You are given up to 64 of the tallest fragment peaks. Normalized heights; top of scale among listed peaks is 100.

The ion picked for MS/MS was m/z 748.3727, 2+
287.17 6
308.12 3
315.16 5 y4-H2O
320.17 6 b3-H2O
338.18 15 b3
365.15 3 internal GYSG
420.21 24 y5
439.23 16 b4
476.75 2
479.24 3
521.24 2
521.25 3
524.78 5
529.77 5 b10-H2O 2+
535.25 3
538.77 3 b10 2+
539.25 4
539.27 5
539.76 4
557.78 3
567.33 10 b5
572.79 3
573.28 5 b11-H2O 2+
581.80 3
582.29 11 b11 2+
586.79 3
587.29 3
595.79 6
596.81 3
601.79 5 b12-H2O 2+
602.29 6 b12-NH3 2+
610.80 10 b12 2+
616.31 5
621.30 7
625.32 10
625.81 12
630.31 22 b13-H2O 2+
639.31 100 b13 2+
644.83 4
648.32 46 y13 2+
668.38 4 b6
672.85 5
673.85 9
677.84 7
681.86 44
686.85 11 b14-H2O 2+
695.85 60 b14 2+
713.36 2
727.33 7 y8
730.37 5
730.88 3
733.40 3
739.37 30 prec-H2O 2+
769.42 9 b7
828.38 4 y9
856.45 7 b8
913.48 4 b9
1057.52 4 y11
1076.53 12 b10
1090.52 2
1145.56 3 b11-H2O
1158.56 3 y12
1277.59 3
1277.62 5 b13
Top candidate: SIHTKTTSGYSGGLS - confident, 99%
PTMs: none; Theoretical neutral mass: 1494.7314 Da; Error: -0.4 ppm; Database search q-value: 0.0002; From protein: Keratin, type II cytoskeletal 8 (Krt8, P11679); Location: 416-430; Measured neutral mass: 1494.731 Da

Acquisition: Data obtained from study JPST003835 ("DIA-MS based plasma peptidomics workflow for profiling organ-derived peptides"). Sample from Mus musculus. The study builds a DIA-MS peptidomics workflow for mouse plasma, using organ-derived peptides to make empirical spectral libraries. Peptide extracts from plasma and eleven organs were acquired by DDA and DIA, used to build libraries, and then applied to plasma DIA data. Recorded for this sample: material: pancreas; extract: endogenous peptide extract. No protease step here; the peptides were measured undigested. Instrument | timsTOF HT.